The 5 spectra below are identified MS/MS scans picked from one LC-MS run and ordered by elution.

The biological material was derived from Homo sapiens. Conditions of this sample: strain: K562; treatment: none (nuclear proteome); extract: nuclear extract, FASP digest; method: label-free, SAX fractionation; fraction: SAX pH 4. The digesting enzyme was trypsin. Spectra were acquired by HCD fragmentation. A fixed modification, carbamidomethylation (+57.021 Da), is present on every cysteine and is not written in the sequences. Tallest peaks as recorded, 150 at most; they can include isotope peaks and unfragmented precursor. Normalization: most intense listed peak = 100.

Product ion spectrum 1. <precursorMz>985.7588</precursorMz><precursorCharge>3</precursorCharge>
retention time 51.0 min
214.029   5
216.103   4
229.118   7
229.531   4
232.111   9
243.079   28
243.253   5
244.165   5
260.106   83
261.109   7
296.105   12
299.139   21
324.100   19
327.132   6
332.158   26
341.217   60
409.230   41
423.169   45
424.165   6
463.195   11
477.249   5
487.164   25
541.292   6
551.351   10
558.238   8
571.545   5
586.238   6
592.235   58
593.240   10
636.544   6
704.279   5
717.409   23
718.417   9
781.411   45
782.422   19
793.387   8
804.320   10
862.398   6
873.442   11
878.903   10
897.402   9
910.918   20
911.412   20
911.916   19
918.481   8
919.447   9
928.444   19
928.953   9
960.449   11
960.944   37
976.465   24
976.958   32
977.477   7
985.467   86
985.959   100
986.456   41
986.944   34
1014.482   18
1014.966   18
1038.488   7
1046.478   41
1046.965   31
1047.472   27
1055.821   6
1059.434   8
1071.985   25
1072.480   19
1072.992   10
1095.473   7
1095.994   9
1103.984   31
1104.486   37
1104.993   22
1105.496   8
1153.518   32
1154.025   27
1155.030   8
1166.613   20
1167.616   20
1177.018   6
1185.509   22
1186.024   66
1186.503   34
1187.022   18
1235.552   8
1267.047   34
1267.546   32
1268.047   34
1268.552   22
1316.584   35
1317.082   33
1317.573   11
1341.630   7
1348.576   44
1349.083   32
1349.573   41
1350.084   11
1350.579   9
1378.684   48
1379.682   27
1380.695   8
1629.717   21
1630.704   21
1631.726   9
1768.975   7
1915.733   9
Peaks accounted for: y3 = 409.23 | y6 = 781.41 | y7 = 918.48 | y15²⁺ = 910.92 | y16²⁺ = 960.45 | y18²⁺ = 1046.48 | y19²⁺ = 1103.98 | y20²⁺ = 1185.51 | y21²⁺ = 1267.05 | y22²⁺ = 1348.58 | b2 = 260.11 | b3 = 423.17 | b4 = 586.24 | y6-CH4SO = 717.41 | y16-CH4SO²⁺ = 928.44 | y18-CH4SO²⁺ = 1014.48 | y19-CH4SO²⁺ = 1071.99 | y19-NH3²⁺ = 1095.47 | y20-CH4SO²⁺ = 1153.52 | y20-NH3²⁺ = 1177.02 | y22-CH4SO²⁺ = 1316.58 | a2 = 232.11 | a4 = 558.24 | internal CYY = 487.16 | b2 iso1 = 261.11 | y6-CH4SO iso1 = 718.42 | y15²⁺ iso1 = 911.41 | y15²⁺ iso2 = 911.92 | y16-CH4SO²⁺ iso1 = 928.95 | y19-CH4SO²⁺ iso1 = 1072.48 | y19²⁺ iso1 = 1104.49 | y19²⁺ iso2 = 1104.99 | y19²⁺ iso3 = 1105.50 | y20-CH4SO²⁺ iso1 = 1154.03 | y21²⁺ iso1 = 1267.55 | y21²⁺ iso2 = 1268.05 | y21²⁺ iso3 = 1268.55 | y22-CH4SO²⁺ iso1 = 1317.08 | y22-CH4SO²⁺ iso2 = 1317.57 | y22²⁺ iso1 = 1349.08
Sequence: VCYYYDGDVGNYYYGQGHPM[+15.9949]KPHR (fairly confident)
Modifications: oxidation on M20
Explained intensity: 43%
Backbone bonds with an ion: 10 of 23
Precursor neutral mass: 2954.255 Da
Order taken from the database: V1-C2, G7-D8, G10-G17, P19-K21, P22-R24

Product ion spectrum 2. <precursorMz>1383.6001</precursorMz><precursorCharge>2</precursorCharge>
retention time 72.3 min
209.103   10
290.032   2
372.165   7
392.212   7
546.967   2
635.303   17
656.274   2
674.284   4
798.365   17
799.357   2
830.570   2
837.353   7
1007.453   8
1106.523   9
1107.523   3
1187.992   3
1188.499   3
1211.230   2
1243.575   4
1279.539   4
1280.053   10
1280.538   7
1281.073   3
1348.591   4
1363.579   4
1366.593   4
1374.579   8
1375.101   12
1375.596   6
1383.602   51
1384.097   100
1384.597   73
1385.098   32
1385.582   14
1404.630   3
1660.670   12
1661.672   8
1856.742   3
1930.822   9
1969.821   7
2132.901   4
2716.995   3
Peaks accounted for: y4 = 392.21 | y7 = 635.30 | y8 = 798.37 | y12 = 1363.58 | y14 = 1660.67 | y23²⁺ = 1279.54 | b2 = 209.10 | b3 = 372.17 | b7 = 674.28 | b8 = 837.35 | b10 = 1007.45 | b11 = 1106.52 | b12 = 1243.58 | b21²⁺ = 1187.99 | b7-H2O = 656.27 | precursor-H2O²⁺ = 1374.58 | precursor²⁺ = 1383.60 | b11 iso1 = 1107.52 | b21²⁺ iso1 = 1188.50 | precursor²⁺ iso1 = 1384.10 | precursor²⁺ iso2 = 1384.60 | precursor²⁺ iso3 = 1385.10 | y14 iso1 = 1661.67
Sequence: AHYGSSAYGLVHCCYEIYGGETSGK (fairly confident)
Modifications: only the fixed ones
Explained intensity: 80%
Backbone bonds with an ion: 11 of 24
Precursor neutral mass: 2765.186 Da
Order taken from the database: A1-H2, G4-A7, G9-L10, C14-I17, G19-E21, T22-K25

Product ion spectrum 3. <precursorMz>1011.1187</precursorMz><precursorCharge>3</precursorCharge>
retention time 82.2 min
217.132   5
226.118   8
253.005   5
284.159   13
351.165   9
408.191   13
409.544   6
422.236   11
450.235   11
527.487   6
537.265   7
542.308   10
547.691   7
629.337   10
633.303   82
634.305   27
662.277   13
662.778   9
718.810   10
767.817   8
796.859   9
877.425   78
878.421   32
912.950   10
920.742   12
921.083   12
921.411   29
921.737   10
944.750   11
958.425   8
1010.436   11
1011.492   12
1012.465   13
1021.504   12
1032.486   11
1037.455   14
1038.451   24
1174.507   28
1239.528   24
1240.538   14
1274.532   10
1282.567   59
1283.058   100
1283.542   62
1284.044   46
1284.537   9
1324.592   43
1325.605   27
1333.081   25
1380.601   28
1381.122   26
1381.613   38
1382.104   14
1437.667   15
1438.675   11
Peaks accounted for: y3 = 408.19 | y5 = 633.30 | y7 = 877.43 | y8 = 1037.46 | y11 = 1324.59 | y12 = 1437.67 | y20²⁺ = 1174.51 | y22²⁺ = 1282.57 | y24²⁺ = 1380.60 | y24³⁺ = 920.74 | b4-H2O = 351.17 | b5-H2O = 450.24 | b6-H2O = 537.27 | b10-H2O = 1038.45 | b23-H2O²⁺ = 1239.53 | internal PQ = 226.12 | internal PVS = 284.16 | y5 iso1 = 634.31 | y7 iso1 = 878.42 | y24³⁺ iso1 = 921.08 | y24³⁺ iso2 = 921.41 | y22²⁺ iso1 = 1283.06 | y11 iso1 = 1325.61 | y12 iso1 = 1438.68
Sequence: EAAPVSEENEDSAHQISSLCPFPQCTK (fairly confident)
Modifications: only the fixed ones
Explained intensity: 61%
Backbone bonds with an ion: 9 of 26
Precursor neutral mass: 3030.334 Da
Order taken from the database: E1-A3, P4-V5, S6-E7, E8-Q15, S17-L19, P21-F22, P23-Q24, C25-K27

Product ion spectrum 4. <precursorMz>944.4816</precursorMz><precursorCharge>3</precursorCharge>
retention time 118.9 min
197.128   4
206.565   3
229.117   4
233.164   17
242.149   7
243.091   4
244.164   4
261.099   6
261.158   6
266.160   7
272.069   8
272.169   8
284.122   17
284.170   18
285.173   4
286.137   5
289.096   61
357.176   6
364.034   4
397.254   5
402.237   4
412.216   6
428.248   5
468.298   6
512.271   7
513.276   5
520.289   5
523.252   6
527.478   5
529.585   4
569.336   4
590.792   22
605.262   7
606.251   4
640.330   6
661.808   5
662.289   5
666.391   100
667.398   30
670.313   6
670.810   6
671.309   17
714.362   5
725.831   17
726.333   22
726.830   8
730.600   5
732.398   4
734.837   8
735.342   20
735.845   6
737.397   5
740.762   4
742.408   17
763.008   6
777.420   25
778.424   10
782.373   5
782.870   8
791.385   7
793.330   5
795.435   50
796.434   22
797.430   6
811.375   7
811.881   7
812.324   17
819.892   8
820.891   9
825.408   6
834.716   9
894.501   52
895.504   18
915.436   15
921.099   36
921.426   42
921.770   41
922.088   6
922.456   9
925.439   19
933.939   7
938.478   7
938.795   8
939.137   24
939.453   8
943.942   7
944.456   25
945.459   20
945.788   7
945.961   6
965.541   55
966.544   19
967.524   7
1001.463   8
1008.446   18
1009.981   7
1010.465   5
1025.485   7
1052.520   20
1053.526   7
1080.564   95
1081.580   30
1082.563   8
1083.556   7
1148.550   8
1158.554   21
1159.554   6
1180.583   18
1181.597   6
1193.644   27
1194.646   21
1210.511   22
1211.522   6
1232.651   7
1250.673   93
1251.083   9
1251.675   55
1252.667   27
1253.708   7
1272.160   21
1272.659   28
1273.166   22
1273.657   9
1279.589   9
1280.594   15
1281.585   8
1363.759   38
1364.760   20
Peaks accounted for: y2 = 284.17 | y3 = 397.25 | y4 = 468.30 | y5 = 569.34 | y6 = 666.39 | y7 = 795.44 | y8 = 894.50 | y9 = 965.54 | y10 = 1080.56 | y11 = 1193.64 | y12 = 1250.67 | y13 = 1363.76 | y24²⁺ = 1272.16 | b2 = 289.10 | b12²⁺ = 670.81 | b13²⁺ = 734.84 | b14²⁺ = 791.39 | b15²⁺ = 819.89 | b17²⁺ = 933.94 | y2-H2O = 266.16 | y7-H2O = 777.42 | y12-H2O = 1232.65 | y14-H2O²⁺ = 737.40 | b2-NH3 = 272.07 | b7-NH3 = 812.32 | b9-NH3 = 1008.45 | b11-NH3 = 1210.51 | b11-H2O²⁺ = 605.26 | b12-H2O²⁺ = 661.81 | b12-NH3²⁺ = 662.29 | b13-H2O²⁺ = 725.83 | b13-NH3²⁺ = 726.33 | b14-H2O²⁺ = 782.37 | b14-NH3²⁺ = 782.87 | b15-NH3²⁺ = 811.38 | b17-NH3²⁺ = 925.44 | b19-H2O²⁺ = 1009.98 | a2 = 261.10 | precursor-H2O³⁺ = 938.48 | precursor-NH3³⁺ = 938.80 | internal PV = 197.13 | internal DL = 229.12 | internal LQ = 242.15 | internal PGE = 284.12 | internal GLD = 286.14 | internal DLQ = 357.18 | internal PGEK = 412.22 | internal PVSDL = 512.27 | internal PTALH = 520.29 | internal PVSDLQ = 640.33 | y2 iso1 = 285.17 | internal PVSDL iso1 = 513.28 | y6 iso1 = 667.40 | b13-NH3²⁺ iso1 = 726.83 | y7-H2O iso1 = 778.42 | y7 iso1 = 796.43 | b15-NH3²⁺ iso1 = 811.88 | y8 iso1 = 895.50 | precursor-NH3³⁺ iso1 = 939.14 | y9 iso1 = 966.54 | y11 iso1 = 1194.65 | b11-NH3 iso1 = 1211.52 | y12 iso1 = 1251.68 | y24²⁺ iso1 = 1272.66 | y24²⁺ iso2 = 1273.17 | y24²⁺ iso3 = 1273.66 | y13 iso1 = 1364.76
Sequence: QCPGEKEPVSDLQLGLDAVEPTALHK (confident)
Modifications: only the fixed ones
Explained intensity: 65%
Backbone bonds with an ion: 14 of 25
Precursor neutral mass: 2830.423 Da
Order taken from the database: Q1-C2, P3-L12, H25-K26

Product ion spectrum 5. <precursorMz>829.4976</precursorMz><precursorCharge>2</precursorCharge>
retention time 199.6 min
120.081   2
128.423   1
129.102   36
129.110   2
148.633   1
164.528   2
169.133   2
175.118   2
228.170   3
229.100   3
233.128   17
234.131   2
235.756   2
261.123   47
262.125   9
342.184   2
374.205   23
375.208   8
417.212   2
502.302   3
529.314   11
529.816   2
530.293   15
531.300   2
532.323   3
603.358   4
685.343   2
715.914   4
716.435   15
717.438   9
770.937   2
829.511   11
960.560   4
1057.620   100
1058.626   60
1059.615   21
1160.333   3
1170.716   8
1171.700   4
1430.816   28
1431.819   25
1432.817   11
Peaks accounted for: y1 = 175.12 | y4 = 532.32 | y5 = 603.36 | y6 = 716.44 | y8 = 960.56 | y9 = 1057.62 | y9²⁺ = 529.31 | y10 = 1170.72 | y12 = 1430.82 | y12²⁺ = 715.91 | b2 = 228.17 | internal PM = 229.10 | internal PY-CO = 233.13 | internal PY = 261.12 | internal LPM = 342.18 | internal PYL = 374.21 | internal KPYL = 502.30 | imm(F) = 120.08 | internal PY-CO iso1 = 234.13 | internal PY iso1 = 262.13 | internal PYL iso1 = 375.21 | y9²⁺ iso1 = 529.82 | y6 iso1 = 717.44 | y9 iso1 = 1058.63 | y12 iso1 = 1431.82 | y12 iso2 = 1432.82
Sequence: VKPYLPMIIAPLFR (confident)
Modifications: none
Explained intensity: 79%
Backbone bonds with an ion: 8 of 13
Precursor neutral mass: 1656.981 Da
Order taken from the database: V1-K2, P3-Y4, M7-I8, P11-F13